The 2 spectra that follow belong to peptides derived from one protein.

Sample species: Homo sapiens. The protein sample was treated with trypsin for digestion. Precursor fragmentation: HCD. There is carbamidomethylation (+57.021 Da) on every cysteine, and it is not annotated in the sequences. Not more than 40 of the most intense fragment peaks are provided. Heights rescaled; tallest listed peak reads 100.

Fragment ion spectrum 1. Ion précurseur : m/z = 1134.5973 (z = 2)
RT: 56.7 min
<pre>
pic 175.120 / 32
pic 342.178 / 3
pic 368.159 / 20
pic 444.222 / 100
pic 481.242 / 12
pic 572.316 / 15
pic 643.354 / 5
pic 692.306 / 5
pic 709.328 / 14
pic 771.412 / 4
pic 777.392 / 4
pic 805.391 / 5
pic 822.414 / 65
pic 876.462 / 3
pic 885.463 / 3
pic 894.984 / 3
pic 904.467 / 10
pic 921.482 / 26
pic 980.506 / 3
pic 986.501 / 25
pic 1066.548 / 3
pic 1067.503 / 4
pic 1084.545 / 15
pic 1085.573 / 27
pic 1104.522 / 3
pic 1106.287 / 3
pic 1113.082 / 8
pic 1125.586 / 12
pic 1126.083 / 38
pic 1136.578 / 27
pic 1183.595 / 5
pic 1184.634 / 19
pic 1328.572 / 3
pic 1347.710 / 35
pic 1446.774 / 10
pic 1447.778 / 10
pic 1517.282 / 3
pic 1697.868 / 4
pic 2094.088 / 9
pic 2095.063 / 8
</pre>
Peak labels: y1 = 175.120; int. LNN = 342.178; b3 = 368.159; y4 = 444.222; b4 = 481.242; y5 = 572.316; y6 = 643.354; b6-NH3 = 692.306; b6 = 709.328; y7 = 771.412; b7-NH3 = 805.391; b7 = 822.414; y8 = 885.463; b8 = 921.482; y9 = 986.501; b9 = 1084.545; y10 = 1085.573; p-H2O++ = 1125.586; p-NH3++ = 1126.083; y11 = 1184.634; y12 = 1347.710; y13 = 1446.774; y13 isotope = 1447.778
Peptide: (pyro)-QQQLNNLVYVVTNQAKPGDR [99%]

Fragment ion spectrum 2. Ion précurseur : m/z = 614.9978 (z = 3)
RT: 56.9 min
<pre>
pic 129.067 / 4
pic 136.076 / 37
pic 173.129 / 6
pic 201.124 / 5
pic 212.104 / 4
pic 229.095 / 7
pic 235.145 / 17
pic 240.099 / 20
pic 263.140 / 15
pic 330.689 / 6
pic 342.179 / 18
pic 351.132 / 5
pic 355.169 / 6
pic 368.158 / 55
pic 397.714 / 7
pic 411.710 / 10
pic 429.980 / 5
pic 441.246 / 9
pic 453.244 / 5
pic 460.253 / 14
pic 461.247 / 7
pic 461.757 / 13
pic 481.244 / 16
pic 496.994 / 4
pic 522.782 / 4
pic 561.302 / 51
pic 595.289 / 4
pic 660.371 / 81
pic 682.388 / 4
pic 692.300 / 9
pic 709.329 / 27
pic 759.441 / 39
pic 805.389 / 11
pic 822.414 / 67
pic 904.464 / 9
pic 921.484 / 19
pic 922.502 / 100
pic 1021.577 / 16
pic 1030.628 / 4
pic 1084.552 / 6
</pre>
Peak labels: immonium Y = 136.076; y2-NH3 = 201.124; a2 = 212.104; int. NN = 229.095; int. VY-CO = 235.145; b2 = 240.099; int. VY = 263.140; y6++ = 330.689; int. LNN = 342.179; b3-NH3 = 351.132; b3 = 368.158; int. NNLV = 441.246; y8-NH3++ = 453.244; y4 = 460.253; y8++ = 461.757; b4 = 481.244; y5 = 561.302; b5 = 595.289; y6 = 660.371; b6-NH3 = 692.300; b6 = 709.329; y7 = 759.441; b7-NH3 = 805.389; b7 = 822.414; b8-NH3 = 904.464; b8 = 921.484; y8 = 922.502; y9 = 1021.577; b9 = 1084.552
Peptide: (pyro)-QQQLNNLVYVVTNQAK [99%]

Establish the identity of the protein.
Glutathione S-transferase C-terminal domain-containing protein (GSTCD, Q8NEC7).

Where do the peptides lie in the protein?
QQQLNNLVYVVTNQAK (425-440), QQQLNNLVYVVTNQAKPGDR (425-444).

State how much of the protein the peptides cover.
20 of 633 amino acid residues (3%).